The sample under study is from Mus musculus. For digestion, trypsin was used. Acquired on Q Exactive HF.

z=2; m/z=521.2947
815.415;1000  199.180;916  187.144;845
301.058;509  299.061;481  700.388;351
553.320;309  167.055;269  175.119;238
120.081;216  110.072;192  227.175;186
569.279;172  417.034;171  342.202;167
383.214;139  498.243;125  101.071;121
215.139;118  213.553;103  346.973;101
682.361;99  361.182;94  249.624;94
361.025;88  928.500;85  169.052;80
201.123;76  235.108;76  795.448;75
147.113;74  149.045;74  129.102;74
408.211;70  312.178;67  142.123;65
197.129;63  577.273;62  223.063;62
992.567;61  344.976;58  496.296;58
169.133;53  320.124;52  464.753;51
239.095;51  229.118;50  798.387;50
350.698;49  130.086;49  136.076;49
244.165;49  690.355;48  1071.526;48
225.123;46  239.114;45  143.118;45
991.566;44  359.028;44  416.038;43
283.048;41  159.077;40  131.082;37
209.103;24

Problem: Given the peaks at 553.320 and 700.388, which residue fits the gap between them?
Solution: Observed difference: 147.068. Matching residue: phenylalanine (F). Residue mass: 147.068.

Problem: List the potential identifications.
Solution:
1. LIDFGIAHR: very strong

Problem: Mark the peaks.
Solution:
  110.072 immonium H
  120.081 immonium F
  175.119 y1
  199.180 a2
  201.123 internal ID-CO
  209.103 internal AH
  227.175 b2
  229.118 internal ID
  312.178 y2
  320.124 internal DFG
  342.202 b3
  350.698 y6²⁺
  383.214 y3
  408.211 y7²⁺
  464.753 y8²⁺
  496.296 y4
  553.320 y5
  700.388 y6
  798.387 y7-NH3
  815.415 y7
  928.500 y8